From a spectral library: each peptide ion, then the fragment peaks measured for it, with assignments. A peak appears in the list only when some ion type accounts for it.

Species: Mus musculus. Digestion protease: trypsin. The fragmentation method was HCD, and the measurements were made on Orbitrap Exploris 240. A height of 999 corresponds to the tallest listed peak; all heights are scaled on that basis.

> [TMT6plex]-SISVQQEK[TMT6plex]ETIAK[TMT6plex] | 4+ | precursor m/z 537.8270
228.134 84 int. VQ
230.170 754 whole tag
317.202 96 b1
376.276 463 y1
402.292 55 a2
408.750 40 y10(4+)
430.286 220 b2
447.313 788 y2
487.309 127 int. EK[TMT6plex]
489.324 42 a3
499.308 424 b3-H2O
517.318 999 b3
560.397 276 y3
574.376 247 y6(2+)
588.393 120 a4
598.341 35 int. EK[TMT6plex]E-H2O
598.377 131 b4-H2O
615.367 39 int. QEK[TMT6plex]
616.350 47 int. EK[TMT6plex]E
616.388 403 b4
629.891 89 y7-H2O(2+)
638.898 201 y7(2+)
661.443 104 y4
671.391 44 b8-NH3(2+)
679.905 72 b8(2+)
693.919 68 y8-H2O(2+)
694.416 148 y8-NH3(2+)
702.927 230 y8(2+)
716.449 40 a5
744.444 239 b5
758.445 83 y9-NH3(2+)
766.959 62 y9(2+)
785.945 74 b10-H2O(2+)
786.440 90 b10-NH3(2+)
790.492 108 y5
Estimated confidence: very strong

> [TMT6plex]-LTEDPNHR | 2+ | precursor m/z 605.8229
110.071 165 immonium H
112.087 15 immonium R-NH3
158.092 46 y1-NH3
175.119 252 y1
212.103 11 int. PN
230.170 236 whole tag
295.151 55 y2-NH3
312.178 40 y2
315.259 75 a1
343.254 103 b1
349.162 28 int. PNH
409.194 30 y3-NH3
444.302 37 b2
505.262 29 y4-H2O
506.246 149 y4-NH3
523.273 999 y4
545.349 32 a3
573.344 70 b3
597.311 33 parent-NH3(2+)
621.275 11 y5-NH3
638.300 15 y5
670.362 14 b4-H2O
688.371 653 b4
868.393 34 y7
871.474 20 a6
899.471 60 b6
Estimated confidence: very strong

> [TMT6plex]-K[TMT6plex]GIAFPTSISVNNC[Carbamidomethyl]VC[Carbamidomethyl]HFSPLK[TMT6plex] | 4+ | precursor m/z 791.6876
110.071 698 immonium H
120.081 999 immonium F
133.043 109 immonium C(cam)
230.169 671 whole tag
376.275 582 y1
379.270 127 b3(2+)
414.788 264 b4(2+)
488.323 227 b5(2+)
489.358 61 y2
586.411 355 y3
587.370 96 b7(2+)
621.883 114 b8-H2O(2+)
630.889 235 b8(2+)
673.443 428 y4
678.424 67 b9-H2O(2+)
687.429 140 b9(2+)
721.941 129 b10-H2O(2+)
730.947 125 b10(2+)
757.534 64 b3
771.468 71 b11-H2O(2+)
820.512 304 y5
828.570 98 b4
837.502 66 b12(2+)
947.642 55 a5
957.568 96 y6
975.637 142 b5
1117.603 91 y7
Estimated confidence: very strong

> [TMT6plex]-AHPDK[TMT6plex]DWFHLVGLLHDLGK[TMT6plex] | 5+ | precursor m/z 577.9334
110.071 999 immonium H
120.081 43 immonium F
159.091 26 immonium W
213.087 12 int. PD
223.155 35 int. HL-CO
230.170 87 whole tag
251.150 52 int. HL
253.093 77 int. HD
257.139 17 int. FH-CO
270.181 49 int. LVG
273.211 12 a1
285.134 15 int. FH
301.207 57 b1
325.677 11 b4(2+)
366.176 28 int. LHD
374.881 100 b6(3+)
376.275 81 y1
383.264 13 int. LVGL
390.731 14 y5-H2O(2+)
398.219 12 int. FHL
399.736 116 y5(2+)
410.270 31 a2
433.296 366 y2
436.907 54 b7(3+)
438.266 131 b2
456.278 18 y6(2+)
471.213 13 int. WFH
477.626 15 y11(3+)
485.930 69 b8(3+)
512.818 11 y7(2+)
531.616 342 b9(3+)
541.331 45 y8(2+)
546.380 283 y3
561.818 244 b6(2+)
569.311 141 b10(3+)
590.865 72 y9(2+)
602.334 56 b11(3+)
621.341 222 b12(3+)
643.394 14 y4-H2O
647.406 51 y10(2+)
650.343 25 b4
654.858 126 b7(2+)
659.035 56 b13(3+)
661.406 339 y4
685.369 29 int. PDK[TMT6plex]D
696.727 14 b14(3+)
697.062 19 b14(3+) isotope
715.938 23 y11(2+)
728.391 334 b8(2+)
796.921 78 b9(2+)
798.467 91 y5
853.462 22 b10(2+)
911.553 22 y6
931.507 26 b12(2+)
988.052 12 b13(2+)
1018.522 14 int. PDK[TMT6plex]DWF
1081.656 17 y8
Estimated confidence: very strong